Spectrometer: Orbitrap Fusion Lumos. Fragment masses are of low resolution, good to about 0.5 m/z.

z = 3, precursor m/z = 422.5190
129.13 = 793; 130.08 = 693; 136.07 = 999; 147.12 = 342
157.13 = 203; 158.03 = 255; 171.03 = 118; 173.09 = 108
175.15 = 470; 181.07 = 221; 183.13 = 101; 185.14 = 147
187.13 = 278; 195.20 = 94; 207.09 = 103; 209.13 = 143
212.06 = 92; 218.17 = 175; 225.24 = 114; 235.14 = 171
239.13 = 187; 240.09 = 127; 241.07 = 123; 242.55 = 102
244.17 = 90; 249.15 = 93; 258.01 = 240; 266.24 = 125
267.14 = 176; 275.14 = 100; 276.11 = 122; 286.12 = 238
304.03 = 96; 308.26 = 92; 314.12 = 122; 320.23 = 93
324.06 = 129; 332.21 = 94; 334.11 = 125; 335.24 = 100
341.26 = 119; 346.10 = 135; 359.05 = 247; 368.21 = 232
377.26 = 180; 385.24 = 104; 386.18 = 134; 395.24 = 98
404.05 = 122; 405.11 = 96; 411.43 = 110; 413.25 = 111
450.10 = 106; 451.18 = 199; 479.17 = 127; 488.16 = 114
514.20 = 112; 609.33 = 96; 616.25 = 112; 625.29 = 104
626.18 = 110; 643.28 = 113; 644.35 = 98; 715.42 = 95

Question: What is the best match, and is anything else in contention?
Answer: YQASTSNTVS[Phospho]K
Estimated probability: 0.90
Also possible: YQASTSNT[Phospho]VSK - 0.05
Too few site-determining ions to place the modification firmly.

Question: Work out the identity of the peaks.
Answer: 136.07 is Imm-Y, 129.13 is y1-H2O, 147.12 is y1, 276.11 is b5^2+, 314.12 is y2, 514.20 is y4, 413.25 is y3, 450.10 is b4, 715.42 is y6

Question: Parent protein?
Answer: Caveolae-associated protein 2 (Cavin2, Q66H98), residues 103 to 113.